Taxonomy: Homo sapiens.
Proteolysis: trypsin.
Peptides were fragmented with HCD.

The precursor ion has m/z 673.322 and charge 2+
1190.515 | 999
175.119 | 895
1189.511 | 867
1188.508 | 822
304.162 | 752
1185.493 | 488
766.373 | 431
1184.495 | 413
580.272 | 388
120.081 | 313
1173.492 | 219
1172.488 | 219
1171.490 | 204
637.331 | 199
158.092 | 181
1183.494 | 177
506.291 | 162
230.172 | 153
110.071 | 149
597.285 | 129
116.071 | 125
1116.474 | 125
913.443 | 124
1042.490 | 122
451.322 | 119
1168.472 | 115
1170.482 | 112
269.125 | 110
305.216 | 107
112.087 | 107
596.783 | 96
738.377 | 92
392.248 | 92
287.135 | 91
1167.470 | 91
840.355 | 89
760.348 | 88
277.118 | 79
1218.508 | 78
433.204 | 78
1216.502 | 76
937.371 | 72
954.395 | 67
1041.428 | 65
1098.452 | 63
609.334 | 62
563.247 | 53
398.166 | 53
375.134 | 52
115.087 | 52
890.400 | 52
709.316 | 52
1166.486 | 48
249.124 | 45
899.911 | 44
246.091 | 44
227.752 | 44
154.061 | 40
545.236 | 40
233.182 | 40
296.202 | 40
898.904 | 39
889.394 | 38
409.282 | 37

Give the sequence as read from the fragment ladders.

In neutral form, the 2+ precursor at m/z 673.322 has a mass of 1344.629 Da.

y series read C-terminus first; origin at water plus a proton (19.018):
y1 175.119: +156.101 = R
y2 304.162: +129.043 = E
y3 433.204: +129.042 = E
y4 580.272: +147.068 = F
y5 709.316: +129.044 = E
y6 840.355: +131.039 = M
y7 954.395: +114.040 = N
Taking the last y ion from MH+ leaves 391.24 = S with the terminal +304.21

The b ladder begins at 1.007 (a proton) and is read from the N-terminus:
b1 392.248: +391.241 = S with the terminal +304.21
b2 506.291: +114.043 = N
b3 637.331: +131.040 = M
b4 766.373: +129.042 = E
b5 913.443: +147.070 = F
b6 1042.490: +129.047 = E
Delta mass, final b ion to full peptide (MH+ minus water): 285.14 = a gap, perhaps E + R, or V + W

Peptide: (tmtpro)-SNMEFEER | calculated mass: 1344.630 Da.

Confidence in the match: 0.99
Labelled peaks: {"175.12": "y_1", "304.16": "y_2", "433.20": "y_3", "580.27": "y_4", "709.32": "y_5", "840.36": "y_6", "954.40": "y_7", "392.25": "b_1", "506.29": "b_2", "637.33": "b_3", "766.37": "b_4", "913.44": "b_5", "1042.49": "b_6", "158.09": "y_1-17", "287.14": "y_2-17", "563.25": "y_4-17", "937.37": "y_7-17", "609.33": "a_3", "738.38": "a_4", "375.13": "int(NME)", "112.09": "immonium R-17", "120.08": "immonium F", "305.22": "intact tag"}